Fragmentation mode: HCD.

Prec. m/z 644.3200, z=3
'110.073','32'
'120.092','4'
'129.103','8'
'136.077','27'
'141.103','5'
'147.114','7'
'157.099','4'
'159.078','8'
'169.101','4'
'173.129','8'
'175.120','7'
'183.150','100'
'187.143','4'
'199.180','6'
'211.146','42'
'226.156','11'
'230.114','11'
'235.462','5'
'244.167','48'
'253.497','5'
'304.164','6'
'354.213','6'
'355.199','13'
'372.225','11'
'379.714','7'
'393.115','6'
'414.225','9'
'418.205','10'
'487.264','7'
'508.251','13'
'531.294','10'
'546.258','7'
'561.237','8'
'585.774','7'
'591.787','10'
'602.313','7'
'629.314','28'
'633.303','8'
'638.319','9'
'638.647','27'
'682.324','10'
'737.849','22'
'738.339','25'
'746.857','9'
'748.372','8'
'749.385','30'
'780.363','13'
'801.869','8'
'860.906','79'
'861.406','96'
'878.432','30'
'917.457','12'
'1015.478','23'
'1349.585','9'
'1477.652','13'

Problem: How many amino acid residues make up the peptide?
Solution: Number of residues: 16.

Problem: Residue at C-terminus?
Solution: K = lysine.

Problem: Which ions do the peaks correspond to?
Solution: y1 +K (147.114) | y2 +P (244.167) | y3 +Q (372.225) | y6 +YVD (749.385) | y7 +E (878.432) | y8 +H (1015.478) | y8²⁺ (508.251) | y11²⁺ +GYQ (682.324) | y14²⁺ +TQQ (860.906) | y15²⁺ +I (917.457) | b2 +PI (211.146) | b10²⁺ (591.787) | b13²⁺ +YVD (780.363) | y1-H2O (129.103) | y2-H2O (226.156) | y3-NH3 (355.199) | y7-NH3 (861.406) | y12-NH3²⁺ (737.849) | y13-NH3²⁺ (801.869) | a2 (183.150) | parent-H2O³⁺ (638.319) | parent-NH3³⁺ (638.647) | internal-TQ (230.114) | immonium H (110.073) | immonium Y (136.077)

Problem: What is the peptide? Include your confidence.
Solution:
1. PITQQGYQHEYVDQPK (near certain)

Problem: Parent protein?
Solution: Semaphorin-6A (SEMA6A, Q9H2E6), residues 819 to 834.

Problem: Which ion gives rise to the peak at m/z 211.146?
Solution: The ion observed at m/z 211.146 is b2. It represents the first 2 residues (PI), charge 1+.

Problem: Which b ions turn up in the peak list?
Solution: b2, b10 and b13.

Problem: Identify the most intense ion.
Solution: The peak at m/z 183.150 belongs to a2, i.e. the first 2 residues (PI), charge 1+, minus CO.